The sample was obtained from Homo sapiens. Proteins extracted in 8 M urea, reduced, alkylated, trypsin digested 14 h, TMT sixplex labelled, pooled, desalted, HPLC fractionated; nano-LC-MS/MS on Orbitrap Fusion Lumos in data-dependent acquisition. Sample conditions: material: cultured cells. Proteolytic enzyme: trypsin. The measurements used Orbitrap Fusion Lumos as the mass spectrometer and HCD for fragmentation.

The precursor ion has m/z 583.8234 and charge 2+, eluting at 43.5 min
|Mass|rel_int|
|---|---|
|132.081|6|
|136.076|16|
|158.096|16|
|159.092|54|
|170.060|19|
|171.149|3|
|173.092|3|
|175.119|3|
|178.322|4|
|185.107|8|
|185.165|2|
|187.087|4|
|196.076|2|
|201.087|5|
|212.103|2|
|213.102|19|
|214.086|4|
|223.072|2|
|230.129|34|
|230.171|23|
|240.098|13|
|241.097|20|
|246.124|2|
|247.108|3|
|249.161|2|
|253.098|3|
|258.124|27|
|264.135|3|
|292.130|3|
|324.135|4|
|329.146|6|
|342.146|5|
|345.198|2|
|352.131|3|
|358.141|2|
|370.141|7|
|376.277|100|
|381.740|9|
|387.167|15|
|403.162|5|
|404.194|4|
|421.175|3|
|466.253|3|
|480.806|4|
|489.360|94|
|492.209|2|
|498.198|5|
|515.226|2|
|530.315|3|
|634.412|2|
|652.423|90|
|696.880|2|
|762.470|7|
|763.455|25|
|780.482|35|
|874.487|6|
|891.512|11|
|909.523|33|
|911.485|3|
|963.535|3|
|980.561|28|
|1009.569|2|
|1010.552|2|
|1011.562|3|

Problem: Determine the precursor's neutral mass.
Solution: Mass (neutral) 1165.632 Da, computed as (m/z − 1.00728) × 2.

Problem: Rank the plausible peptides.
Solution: WAEQYLK(tmt)
Estimated confidence: 99%

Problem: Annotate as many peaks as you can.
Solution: 136.076 [immonium Y] | 159.092 [immonium W] | 173.092 [internal AE-CO] | 201.087 [internal AE] | 230.129 [a2] | 230.171 [cleaved tag] | 258.124 [b2] | 264.135 [internal QY-CO] | 292.130 [internal QY] | 329.146 [internal AEQ] | 376.277 [y1] | 387.167 [b3] | 403.162 [internal EQY-H2O] | 421.175 [internal EQY] | 489.360 [y2] | 492.209 [internal AEQY] | 498.198 [b4-NH3] | 515.226 [b4] | 634.412 [y3-H2O] | 652.423 [y3] | 762.470 [y4-H2O] | 763.455 [y4-NH3] | 780.482 [y4] | 891.512 [y5-H2O] | 909.523 [y5] | 963.535 [y6-NH3] | 980.561 [y6]

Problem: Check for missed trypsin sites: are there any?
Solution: No, none.

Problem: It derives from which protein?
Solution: Endoplasmic reticulum resident protein 29 (ERP29, P30040), residues 198 to 204.

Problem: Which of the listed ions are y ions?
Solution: y1, y2, y3, y4, y5 and y6.